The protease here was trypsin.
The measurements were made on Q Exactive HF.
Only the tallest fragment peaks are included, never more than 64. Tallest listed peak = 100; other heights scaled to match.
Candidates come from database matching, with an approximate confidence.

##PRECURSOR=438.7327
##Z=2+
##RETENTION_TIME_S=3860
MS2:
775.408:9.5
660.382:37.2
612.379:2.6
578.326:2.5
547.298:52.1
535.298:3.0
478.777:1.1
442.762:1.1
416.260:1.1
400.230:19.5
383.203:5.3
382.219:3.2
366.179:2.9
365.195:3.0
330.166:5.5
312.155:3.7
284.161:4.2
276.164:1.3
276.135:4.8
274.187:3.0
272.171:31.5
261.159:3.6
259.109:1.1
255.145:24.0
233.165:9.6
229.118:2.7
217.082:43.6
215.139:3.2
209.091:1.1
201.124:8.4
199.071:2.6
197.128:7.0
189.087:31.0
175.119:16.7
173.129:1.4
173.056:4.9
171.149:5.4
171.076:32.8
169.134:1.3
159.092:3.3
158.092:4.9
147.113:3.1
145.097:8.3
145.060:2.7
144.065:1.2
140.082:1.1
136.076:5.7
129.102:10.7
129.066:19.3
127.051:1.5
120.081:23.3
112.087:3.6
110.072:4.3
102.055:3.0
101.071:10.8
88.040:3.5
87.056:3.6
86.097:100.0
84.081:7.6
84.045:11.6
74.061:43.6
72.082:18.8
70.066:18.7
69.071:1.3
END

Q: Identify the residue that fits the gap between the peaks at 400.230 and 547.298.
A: A gap of 147.068 fits phenylalanine (F), residue mass 147.068.

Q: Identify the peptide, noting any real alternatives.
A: TDLFQPR, almost certain

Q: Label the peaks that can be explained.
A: 70.066 -> Imm-P, 74.061 -> a1, 84.045 -> Imm-Q-NH3, 86.097 -> Imm-L/I, 88.040 -> Imm-D, 101.071 -> Imm-Q, 112.087 -> Imm-R-NH3, 120.081 -> Imm-F, 158.092 -> y1-NH3, 175.119 -> y1, 189.087 -> a2, 199.071 -> b2-H2O, 201.124 -> int(DL-CO), 217.082 -> b2, 229.118 -> int(DL), 233.165 -> int(LF-CO), 255.145 -> y2-NH3, 261.159 -> int(LF), 272.171 -> y2, 276.135 -> int(FQ), 312.155 -> b3-H2O, 330.166 -> b3, 382.219 -> y3-H2O, 383.203 -> y3-NH3, 400.230 -> y3, 547.298 -> y4, 660.382 -> y5, 775.408 -> y6

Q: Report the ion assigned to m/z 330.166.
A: What appears at m/z 330.166 is b3, namely the first 3 residues (TDL), charge 1+.

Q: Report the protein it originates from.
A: glutamate synthase (ferredoxin) (GLYMA_03G128300, A0A368UIE4), residues 1299 to 1305 (not unique: other genes encoding it, 2).

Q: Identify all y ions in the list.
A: y1, y2, y3, y4, y5 and y6.

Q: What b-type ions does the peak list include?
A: b2 and b3.